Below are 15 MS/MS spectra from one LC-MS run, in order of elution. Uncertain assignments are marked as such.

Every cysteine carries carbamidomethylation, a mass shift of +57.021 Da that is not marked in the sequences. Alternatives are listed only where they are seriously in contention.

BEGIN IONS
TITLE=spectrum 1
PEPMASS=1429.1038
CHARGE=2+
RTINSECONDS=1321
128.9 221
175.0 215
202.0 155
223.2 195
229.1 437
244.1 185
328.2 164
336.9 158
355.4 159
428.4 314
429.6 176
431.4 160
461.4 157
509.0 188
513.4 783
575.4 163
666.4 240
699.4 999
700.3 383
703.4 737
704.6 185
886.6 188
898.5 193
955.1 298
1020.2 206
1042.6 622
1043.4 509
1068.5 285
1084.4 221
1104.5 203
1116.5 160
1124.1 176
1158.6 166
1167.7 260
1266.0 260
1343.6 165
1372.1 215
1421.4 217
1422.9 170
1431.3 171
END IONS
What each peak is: 699.4 -> y6, 513.4 -> y4, 1042.6 -> y9, 1043.4 -> y9 M+1, 229.1 -> b2, 700.3 -> y6 M+1, 955.1 -> y17^2, 1068.5 -> b9-H2O, 886.6 -> y16^2, 1343.6 -> y12, 328.2 -> b3
Leading candidate: DLVSYNEKHNEANGEDNNDGESHNR (prob. 0.90)

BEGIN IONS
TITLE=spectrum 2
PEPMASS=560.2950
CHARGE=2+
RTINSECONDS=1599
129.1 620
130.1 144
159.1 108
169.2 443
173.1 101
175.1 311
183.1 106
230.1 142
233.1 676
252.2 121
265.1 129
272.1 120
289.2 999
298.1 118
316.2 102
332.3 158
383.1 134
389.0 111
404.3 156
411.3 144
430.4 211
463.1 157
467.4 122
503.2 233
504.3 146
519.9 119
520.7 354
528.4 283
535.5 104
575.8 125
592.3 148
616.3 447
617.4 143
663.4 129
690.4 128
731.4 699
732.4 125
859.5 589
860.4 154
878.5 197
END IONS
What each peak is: 289.2 -> y2, 731.4 -> y6, 233.1 -> a2, 859.5 -> y7, 616.3 -> y5, 175.1 -> y1, 503.2 -> y4, 430.4 -> y7^2, 404.3 -> y3, 860.4 -> y7 M+1, 732.4 -> y6 M+1, 252.2 -> y4^2
Leading candidate: M(+15.99)IKDLVDNR (prob. 0.99)

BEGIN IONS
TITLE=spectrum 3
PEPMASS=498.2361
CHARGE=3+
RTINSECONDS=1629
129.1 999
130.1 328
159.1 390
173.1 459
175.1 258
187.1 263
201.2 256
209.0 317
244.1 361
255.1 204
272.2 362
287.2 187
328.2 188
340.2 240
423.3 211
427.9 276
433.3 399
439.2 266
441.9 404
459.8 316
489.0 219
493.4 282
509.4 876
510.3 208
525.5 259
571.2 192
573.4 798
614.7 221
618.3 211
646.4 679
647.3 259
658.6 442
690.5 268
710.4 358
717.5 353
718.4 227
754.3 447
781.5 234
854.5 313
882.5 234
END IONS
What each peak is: 509.4 -> b9^2, 573.4 -> y5, 173.1 -> a2, 159.1 -> W immonium, 272.2 -> y2, 710.4 -> y6, 459.8 -> y8^2, 690.5 -> y12^2, 525.5 -> y9^2, 175.1 -> y1, 201.2 -> b2, 340.2 -> b9^3, 781.5 -> y7, 618.3 -> y10^2, 287.2 -> y5^2
Leading candidate: LSGWMHAHPGM(+15.99)PR (prob. 0.99)

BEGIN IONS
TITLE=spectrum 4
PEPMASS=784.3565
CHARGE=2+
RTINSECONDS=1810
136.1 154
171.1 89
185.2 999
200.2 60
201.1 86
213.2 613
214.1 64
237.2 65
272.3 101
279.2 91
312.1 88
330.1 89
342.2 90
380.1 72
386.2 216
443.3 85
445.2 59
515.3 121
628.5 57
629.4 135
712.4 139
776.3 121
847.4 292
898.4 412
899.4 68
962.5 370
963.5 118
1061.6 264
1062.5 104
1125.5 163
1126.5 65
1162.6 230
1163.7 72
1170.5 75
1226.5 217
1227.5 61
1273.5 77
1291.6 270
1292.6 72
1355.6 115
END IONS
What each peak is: 185.2 -> a2, 213.2 -> b2, 962.5 -> y9, 847.4 -> y8, 1226.5 -> y11, 386.2 -> y4, 1125.5 -> y10, 136.1 -> Y immonium, 629.4 -> y6, 515.3 -> y5, 776.3 -> y7, 963.5 -> y9 M+1, 1355.6 -> y12, 272.3 -> y2, 342.2 -> b3, 312.1 -> y3-NH3, 443.3 -> b4, 1126.5 -> y10 M+1, 1227.5 -> y11 M+1
Leading candidate: IVETYDAM(+15.99)NEGGPR (prob. 0.99)

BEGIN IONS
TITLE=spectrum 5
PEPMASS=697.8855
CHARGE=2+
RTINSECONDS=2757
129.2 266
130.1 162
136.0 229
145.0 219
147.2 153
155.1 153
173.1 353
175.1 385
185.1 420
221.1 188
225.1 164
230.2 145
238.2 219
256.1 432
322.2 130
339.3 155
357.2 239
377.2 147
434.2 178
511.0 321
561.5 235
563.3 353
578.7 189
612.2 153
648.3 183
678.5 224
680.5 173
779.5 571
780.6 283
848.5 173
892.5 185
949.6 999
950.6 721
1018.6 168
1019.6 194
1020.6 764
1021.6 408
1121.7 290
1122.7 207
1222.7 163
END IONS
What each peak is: 949.6 -> y8, 1020.6 -> y9, 950.6 -> y8 M+1, 779.5 -> y6, 256.1 -> b3-H2O, 1021.6 -> y9 M+1, 175.1 -> y1, 563.3 -> y4, 173.1 -> b2, 511.0 -> y9^2, 1121.7 -> y10, 780.6 -> y6 M+1, 357.2 -> b4-H2O, 561.5 -> y10^2, 678.5 -> y5, 145.0 -> a2, 1122.7 -> y10 M+1, 892.5 -> y7, 1222.7 -> y11, 155.1 -> b2-H2O, 322.2 -> y2
Leading candidate: ATTTAGLTDLKFR (prob. 0.99)

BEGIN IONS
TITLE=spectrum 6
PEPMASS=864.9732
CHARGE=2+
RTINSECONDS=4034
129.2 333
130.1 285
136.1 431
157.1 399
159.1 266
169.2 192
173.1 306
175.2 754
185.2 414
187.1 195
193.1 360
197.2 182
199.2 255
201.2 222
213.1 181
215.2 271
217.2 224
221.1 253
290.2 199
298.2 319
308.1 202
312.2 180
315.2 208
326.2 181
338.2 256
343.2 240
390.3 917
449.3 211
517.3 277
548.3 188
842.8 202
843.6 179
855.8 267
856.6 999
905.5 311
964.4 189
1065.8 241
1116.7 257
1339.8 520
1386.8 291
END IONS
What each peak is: 390.3 -> y4, 175.2 -> y1, 1339.8 -> b12, 157.1 -> y1-H2O, 129.2 -> a1, 1386.8 -> y14, 215.2 -> y2-NH3, 855.8 -> parent-H2O^2, 159.1 -> W immonium, 343.2 -> b2, 315.2 -> a2, 964.4 -> y10, 326.2 -> b2-NH3
Leading candidate: RWPVIISGTITDASGR (prob. 0.90)

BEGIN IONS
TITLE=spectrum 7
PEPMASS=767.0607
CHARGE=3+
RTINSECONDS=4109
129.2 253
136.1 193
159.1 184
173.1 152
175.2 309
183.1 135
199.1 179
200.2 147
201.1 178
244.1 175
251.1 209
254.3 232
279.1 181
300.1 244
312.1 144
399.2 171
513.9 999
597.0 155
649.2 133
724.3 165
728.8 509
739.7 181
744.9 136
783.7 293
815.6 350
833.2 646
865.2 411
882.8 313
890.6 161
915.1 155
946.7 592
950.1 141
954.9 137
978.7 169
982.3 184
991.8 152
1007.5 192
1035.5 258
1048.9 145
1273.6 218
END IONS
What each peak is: 513.9 -> y9^2, 833.2 -> y14-H2O^2, 728.8 -> y19^3, 175.2 -> y1, 300.1 -> y3-NH3, 1273.6 -> b11, 159.1 -> a2 or y3^2, 244.1 -> b3, 991.8 -> b17^2, 954.9 -> y16^2
Leading candidate: DAGFLIEELREPRPTEEAAR (prob. 0.90)

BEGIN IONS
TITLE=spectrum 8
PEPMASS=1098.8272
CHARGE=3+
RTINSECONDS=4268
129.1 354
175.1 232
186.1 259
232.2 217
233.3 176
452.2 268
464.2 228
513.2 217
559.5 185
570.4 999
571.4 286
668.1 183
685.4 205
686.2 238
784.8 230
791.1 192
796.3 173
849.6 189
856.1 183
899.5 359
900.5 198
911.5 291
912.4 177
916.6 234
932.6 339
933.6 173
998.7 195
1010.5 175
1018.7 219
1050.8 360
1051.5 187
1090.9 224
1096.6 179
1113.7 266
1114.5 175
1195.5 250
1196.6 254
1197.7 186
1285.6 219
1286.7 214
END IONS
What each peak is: 570.4 -> y6, 1050.8 -> y21^2, 899.5 -> y9, 571.4 -> y6 M+1, 1113.7 -> y11, 186.1 -> b2, 1195.5 -> b13, 175.1 -> y1, 1285.6 -> y13, 232.2 -> y2, 513.2 -> y5, 1286.7 -> y13 M+1, 685.4 -> y7, 900.5 -> y9 M+1, 1096.6 -> b12 or y11-NH3, 1114.5 -> y11 M+1
Leading candidate: GKPPAADASGEDVPDGPDEGFGDDVDVDGPLAGR (prob. 0.90)

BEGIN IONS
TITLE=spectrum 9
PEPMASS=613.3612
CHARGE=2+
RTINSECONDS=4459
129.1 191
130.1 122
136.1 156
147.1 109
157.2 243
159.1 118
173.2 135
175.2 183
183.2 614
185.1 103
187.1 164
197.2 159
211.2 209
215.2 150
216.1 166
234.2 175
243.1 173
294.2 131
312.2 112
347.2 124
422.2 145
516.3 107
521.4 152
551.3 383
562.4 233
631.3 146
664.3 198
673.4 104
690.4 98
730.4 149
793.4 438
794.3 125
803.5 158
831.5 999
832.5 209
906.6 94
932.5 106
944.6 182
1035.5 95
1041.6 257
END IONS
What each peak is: 831.5 -> y7, 1041.6 -> y9, 157.2 -> a2, 832.5 -> y7 M+1, 175.2 -> y1, 944.6 -> y8, 521.4 -> y9^2, 730.4 -> y6, 631.3 -> y5, 516.3 -> y4, 185.1 -> b2
Leading candidate: AIPITVDEIVR (prob. 0.99)

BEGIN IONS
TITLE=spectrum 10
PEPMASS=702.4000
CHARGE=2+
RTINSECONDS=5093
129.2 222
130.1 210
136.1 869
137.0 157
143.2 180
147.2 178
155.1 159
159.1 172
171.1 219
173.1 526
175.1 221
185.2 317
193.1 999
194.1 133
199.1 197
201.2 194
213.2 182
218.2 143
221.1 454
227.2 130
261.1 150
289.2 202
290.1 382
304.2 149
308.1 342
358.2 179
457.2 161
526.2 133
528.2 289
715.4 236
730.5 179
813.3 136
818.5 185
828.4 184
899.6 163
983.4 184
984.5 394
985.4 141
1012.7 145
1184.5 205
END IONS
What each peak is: 175.1 -> y1, 199.1 -> a2, 818.5 -> y8, 358.2 -> b3, 899.6 -> y9-H2O, 227.2 -> b2
Leading candidate: LLMEVLGTSATLR (prob. 0.90)

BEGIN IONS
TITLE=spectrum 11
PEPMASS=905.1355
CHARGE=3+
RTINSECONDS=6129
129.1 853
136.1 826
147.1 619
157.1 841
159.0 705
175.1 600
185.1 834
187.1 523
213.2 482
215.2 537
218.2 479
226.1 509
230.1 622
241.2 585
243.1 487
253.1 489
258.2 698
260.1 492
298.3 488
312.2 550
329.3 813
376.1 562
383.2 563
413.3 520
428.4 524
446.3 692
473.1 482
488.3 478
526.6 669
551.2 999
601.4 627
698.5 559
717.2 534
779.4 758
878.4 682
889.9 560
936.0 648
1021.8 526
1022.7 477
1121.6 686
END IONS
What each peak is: 157.1 -> y1-H2O, 446.3 -> b3, 1121.6 -> y10, 936.0 -> y18^2, 175.1 -> y1, 1021.8 -> y20^2
Leading candidate: WMQLLATHPATVTAAPNFAFDLAAR (prob. 0.90)

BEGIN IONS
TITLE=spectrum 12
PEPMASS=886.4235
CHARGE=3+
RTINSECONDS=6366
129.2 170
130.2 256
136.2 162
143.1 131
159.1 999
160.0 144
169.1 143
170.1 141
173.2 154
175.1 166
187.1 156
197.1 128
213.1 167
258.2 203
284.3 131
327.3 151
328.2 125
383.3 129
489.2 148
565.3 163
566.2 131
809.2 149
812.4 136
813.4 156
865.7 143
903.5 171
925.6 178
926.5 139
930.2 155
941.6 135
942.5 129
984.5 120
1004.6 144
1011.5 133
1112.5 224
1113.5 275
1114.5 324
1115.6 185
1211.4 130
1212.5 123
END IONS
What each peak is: 159.1 -> W immonium, 130.2 -> y1-NH3, 1112.5 -> y9, 129.2 -> y1-H2O, 565.3 -> y4, 136.2 -> Y immonium, 1011.5 -> y8, 284.3 -> b2, 1211.4 -> y10, 383.3 -> b3, 1212.5 -> y10 M+1
Leading candidate: WPVYEQSLVGTWVTAEMDMMRK (prob. 0.90)

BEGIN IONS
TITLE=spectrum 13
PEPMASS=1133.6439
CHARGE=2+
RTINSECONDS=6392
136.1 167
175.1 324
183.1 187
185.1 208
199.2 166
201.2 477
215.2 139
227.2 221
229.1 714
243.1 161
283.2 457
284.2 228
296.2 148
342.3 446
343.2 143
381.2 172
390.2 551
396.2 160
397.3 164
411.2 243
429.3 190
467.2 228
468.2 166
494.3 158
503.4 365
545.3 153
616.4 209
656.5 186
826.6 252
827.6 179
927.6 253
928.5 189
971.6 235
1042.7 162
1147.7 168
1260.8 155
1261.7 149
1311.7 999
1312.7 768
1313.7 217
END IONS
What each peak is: 175.1 -> y1, 227.2 -> b2, 656.5 -> y5-H2O, 1147.7 -> y10, 199.2 -> a2, 397.3 -> a4, 1260.8 -> y11, 1261.7 -> y11 M+1
Leading candidate: LLTPGQPVSIIGDTVTWTLVR (prob. 0.60)

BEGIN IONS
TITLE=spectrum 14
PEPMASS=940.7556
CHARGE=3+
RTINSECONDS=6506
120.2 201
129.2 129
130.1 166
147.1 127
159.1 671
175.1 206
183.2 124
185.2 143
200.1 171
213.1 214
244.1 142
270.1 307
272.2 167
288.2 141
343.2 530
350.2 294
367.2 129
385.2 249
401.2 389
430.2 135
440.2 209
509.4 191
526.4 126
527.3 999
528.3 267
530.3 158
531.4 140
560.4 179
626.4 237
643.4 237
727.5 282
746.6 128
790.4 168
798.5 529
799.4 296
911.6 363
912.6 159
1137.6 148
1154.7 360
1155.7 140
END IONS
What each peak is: 343.2 -> b3, 401.2 -> y3, 626.4 -> y5-NH3, 643.4 -> y5, 440.2 -> b4-H2O, 175.1 -> y1, 120.2 -> F immonium, 200.1 -> a2, 790.4 -> y6, 530.3 -> y4, 430.2 -> a4, 746.6 -> y12^2
Leading candidate: NIDDFYEAFDVTENDELFLEPER (prob. 0.90)

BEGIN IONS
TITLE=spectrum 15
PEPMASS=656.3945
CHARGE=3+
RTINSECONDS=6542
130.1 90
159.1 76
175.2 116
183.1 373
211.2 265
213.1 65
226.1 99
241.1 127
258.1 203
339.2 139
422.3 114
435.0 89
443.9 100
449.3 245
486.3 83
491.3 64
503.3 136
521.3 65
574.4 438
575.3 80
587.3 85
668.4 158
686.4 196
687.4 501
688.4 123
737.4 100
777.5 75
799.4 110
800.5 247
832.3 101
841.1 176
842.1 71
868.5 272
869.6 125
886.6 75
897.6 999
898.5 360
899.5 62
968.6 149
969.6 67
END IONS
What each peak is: 897.6 -> y8, 687.4 -> y6, 574.4 -> y5, 898.5 -> y8 M+1, 868.5 -> b8-H2O, 800.5 -> y7, 449.3 -> y8^2, 686.4 -> b6, 668.4 -> b6-H2O, 968.6 -> y9, 503.3 -> y4, 869.6 -> b8-H2O M+1, 688.4 -> y6 M+1, 175.2 -> y1, 799.4 -> b7, 443.9 -> b8^2, 587.3 -> b5, 486.3 -> b4, 575.3 -> y5 M+1, 886.6 -> b8, 969.6 -> y9 M+1, 491.3 -> b9-H2O^2
Leading candidate: FPQLTVLSIAPLLANTIR (prob. 0.99)

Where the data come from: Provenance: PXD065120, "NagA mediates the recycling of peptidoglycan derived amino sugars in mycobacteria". Sample: Mycolicibacterium smegmatis. The sample: material: whole cells; medium: Middlebrook 7H9; time: mid-exponential phase (OD600 0.8); genotype: wild type. Cleavage enzyme: trypsin. Measured on Orbitrap Fusion. Fragments were measured at unit resolution, so match them within 0.5 m/z.